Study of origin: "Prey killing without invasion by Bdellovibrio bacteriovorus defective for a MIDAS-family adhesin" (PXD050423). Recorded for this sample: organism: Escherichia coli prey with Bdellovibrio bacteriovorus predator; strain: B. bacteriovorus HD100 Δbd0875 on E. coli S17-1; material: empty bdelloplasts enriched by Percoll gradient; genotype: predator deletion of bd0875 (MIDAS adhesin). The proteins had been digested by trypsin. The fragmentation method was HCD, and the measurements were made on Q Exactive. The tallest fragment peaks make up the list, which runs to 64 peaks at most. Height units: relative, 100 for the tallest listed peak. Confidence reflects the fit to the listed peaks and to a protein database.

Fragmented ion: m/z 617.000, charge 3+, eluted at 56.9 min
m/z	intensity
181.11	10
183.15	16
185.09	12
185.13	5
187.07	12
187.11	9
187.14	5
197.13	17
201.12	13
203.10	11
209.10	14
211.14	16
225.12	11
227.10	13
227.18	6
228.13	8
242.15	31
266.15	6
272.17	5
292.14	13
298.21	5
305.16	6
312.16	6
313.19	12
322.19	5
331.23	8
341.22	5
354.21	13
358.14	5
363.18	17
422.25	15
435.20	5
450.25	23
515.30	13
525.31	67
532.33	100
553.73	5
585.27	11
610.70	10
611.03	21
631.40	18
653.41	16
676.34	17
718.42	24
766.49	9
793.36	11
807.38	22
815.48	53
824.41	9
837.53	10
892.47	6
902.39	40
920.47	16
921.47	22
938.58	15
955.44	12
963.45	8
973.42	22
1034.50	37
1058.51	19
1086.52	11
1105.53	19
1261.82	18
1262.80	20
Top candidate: LQAHPEMLNPSVPLFR (secure)
Monoisotopic mass: 1847.9716 Da
Assignments:
181.11	10	unassigned
183.15	16	unassigned
185.09	12	unassigned
185.13	5	unassigned
187.07	12	unassigned
187.11	9	unassigned
187.14	5	unassigned
197.13	17	unassigned
201.12	13	unassigned
203.10	11	unassigned
209.10	14	unassigned
211.14	16	unassigned
225.12	11	b2-NH3
227.10	13	unassigned
227.18	6	unassigned
228.13	8	unassigned
242.15	31	b2
266.15	6	unassigned
272.17	5	unassigned
292.14	13	unassigned
298.21	5	unassigned
305.16	6	y2-NH3
312.16	6	unassigned
313.19	12	b3
322.19	5	y2
331.23	8	unassigned
341.22	5	unassigned
354.21	13	unassigned
358.14	5	int(PEM)
363.18	17	unassigned
422.25	15	a4
435.20	5	int(AHPE)
450.25	23	b4
515.30	13	y4-NH3
525.31	67	unassigned
532.33	100	y4
553.73	5	unassigned
585.27	11	int(PEMLN)
610.70	10	unassigned
611.03	21	unassigned
631.40	18	y5
653.41	16	unassigned
676.34	17	b6
718.42	24	y6
766.49	9	unassigned
793.36	11	unassigned
807.38	22	b7
815.48	53	y7
824.41	9	unassigned
837.53	10	unassigned
892.47	6	a8
902.39	40	unassigned
920.47	16	b8
921.47	22	unassigned
938.58	15	unassigned
955.44	12	unassigned
963.45	8	unassigned
973.42	22	unassigned
1034.50	37	b9
1058.51	19	unassigned
1086.52	11	unassigned
1105.53	19	unassigned
1261.82	18	unassigned
1262.80	20	unassigned